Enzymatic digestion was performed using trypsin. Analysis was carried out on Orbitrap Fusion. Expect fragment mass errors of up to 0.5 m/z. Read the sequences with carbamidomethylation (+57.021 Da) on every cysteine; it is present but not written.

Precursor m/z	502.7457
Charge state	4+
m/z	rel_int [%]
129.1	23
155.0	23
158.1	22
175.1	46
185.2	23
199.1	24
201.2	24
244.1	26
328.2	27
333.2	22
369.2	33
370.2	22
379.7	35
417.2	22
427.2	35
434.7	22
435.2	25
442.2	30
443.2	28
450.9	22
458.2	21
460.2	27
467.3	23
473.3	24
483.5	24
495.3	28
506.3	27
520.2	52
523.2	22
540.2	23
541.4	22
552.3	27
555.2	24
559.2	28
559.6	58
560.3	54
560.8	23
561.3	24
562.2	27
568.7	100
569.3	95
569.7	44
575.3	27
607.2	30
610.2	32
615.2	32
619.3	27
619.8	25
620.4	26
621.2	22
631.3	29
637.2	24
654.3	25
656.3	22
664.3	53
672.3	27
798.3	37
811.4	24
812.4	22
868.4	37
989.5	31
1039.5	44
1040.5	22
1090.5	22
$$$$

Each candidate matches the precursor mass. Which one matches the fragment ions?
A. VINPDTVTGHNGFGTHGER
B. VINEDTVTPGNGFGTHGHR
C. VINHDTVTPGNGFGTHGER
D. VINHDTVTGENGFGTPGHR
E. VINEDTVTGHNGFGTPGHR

Best fit: B
b and y ion matches: 7 for A, 19 for B, 9 for C, 8 for D and 10 for E.

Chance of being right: 0.99
Fragment annotation:
y1-NH3 158.1
y1 175.1
y3++ or a2 185.2
y3 369.2
y11+++ 379.7
y8++ 434.7
y4 506.3
y10++ 520.2
y11++ 568.7
y5 607.2
y12++ 619.3
y18+++ 637.2
b6-H2O 654.3
y6 664.3
b6 672.3
y7 811.4
y8 868.4
y10 1039.5
y10 iso1 1040.5